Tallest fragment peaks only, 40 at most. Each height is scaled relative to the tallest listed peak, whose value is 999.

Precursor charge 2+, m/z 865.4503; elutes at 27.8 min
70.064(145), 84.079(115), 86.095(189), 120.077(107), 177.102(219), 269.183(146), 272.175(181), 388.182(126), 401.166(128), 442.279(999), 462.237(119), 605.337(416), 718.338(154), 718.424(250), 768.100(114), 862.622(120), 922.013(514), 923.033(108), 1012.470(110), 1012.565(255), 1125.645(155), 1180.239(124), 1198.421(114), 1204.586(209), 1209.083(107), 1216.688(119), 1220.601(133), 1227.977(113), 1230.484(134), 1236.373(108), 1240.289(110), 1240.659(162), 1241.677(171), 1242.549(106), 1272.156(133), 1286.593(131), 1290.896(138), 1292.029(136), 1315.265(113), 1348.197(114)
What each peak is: 442.279 [y4], 605.337 [y5], 718.424 [y6], 1012.565 [y8], 1125.645 [y9], 1240.659 [y10], 718.338 [b7], 1012.470 [b9], 177.102 [a2], 401.166 [DGLD internal], 70.064 [imm(P)], 86.095 [imm(L/I)]
Candidate peptides:
  GFDGLDLFFLYPGLR [90%]
Molecular formula: C85H120N18O21
Calculated monoisotopic mass: 1728.8875 Da
Bond coverage: 6 of 14
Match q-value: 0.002
Observed mass: 1728.886 Da

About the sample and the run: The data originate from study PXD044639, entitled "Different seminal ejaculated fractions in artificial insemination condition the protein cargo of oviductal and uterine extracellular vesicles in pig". Organism of origin: Sus scrofa domesticus. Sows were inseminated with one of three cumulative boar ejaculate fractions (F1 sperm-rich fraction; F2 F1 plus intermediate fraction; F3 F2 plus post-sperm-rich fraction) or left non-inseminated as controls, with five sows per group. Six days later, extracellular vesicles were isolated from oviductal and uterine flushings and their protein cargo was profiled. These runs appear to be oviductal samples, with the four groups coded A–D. Conditions of this sample: strain: Large White x Landrace crossbred sows; time: day 6 after onset of estrus or insemination; method: Agilent 6550 Q-TOF, reversed-phase C18, positive ESI, auto MS/MS. Peptides were produced with trypsin as the protease. Fragmentation: CID.